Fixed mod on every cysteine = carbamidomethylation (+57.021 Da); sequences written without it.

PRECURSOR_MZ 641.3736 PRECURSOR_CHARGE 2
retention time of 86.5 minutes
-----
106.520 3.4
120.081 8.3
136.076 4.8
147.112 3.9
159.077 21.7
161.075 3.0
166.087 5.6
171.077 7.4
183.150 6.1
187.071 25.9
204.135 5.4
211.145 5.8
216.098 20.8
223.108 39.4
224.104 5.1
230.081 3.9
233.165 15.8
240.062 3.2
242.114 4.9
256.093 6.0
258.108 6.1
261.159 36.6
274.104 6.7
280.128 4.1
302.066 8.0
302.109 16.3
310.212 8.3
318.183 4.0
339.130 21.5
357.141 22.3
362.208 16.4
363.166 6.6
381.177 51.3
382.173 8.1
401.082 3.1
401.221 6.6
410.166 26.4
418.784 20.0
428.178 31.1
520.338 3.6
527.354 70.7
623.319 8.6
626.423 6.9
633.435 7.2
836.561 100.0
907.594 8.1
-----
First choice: DASTAPIVPLIGK
Chance of being right: 0.99
Also possible: n/a
Mods: none | Theoretical neutral mass: 1280.7340 Da | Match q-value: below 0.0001 | Protein match: DHH family phosphoesterase (BSQ49_03665, A0A3Q8C922) | Residues: 231-243 | Residues whose order the peaks leave open: D1-A2, P6-I7, P9-I11
Peak annotations:
ion	m/z
y8	836.56
y5	527.35
b5-18	428.18
b2	187.07
b4-18	357.14
a2	159.08
y8^2	418.78
PIV internal	310.21
y9	907.59
PIVPLI internal	633.44
y6	626.42
b3	274.10
PI-28 internal	183.15
b3-18	256.09
PI internal	211.15
y2	204.14
y1	147.11

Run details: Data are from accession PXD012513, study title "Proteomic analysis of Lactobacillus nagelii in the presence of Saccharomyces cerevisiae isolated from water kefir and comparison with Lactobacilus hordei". Recorded for this sample: organism: Liquorilactobacillus hordei; strain: TMW 1.1822; material: whole culture cells; treatment: none (single culture); time: 10 hour; medium: water kefir medium. Cleaved with trypsin. Mass spectrometer: Q Exactive HF. Fragmentation method: HCD.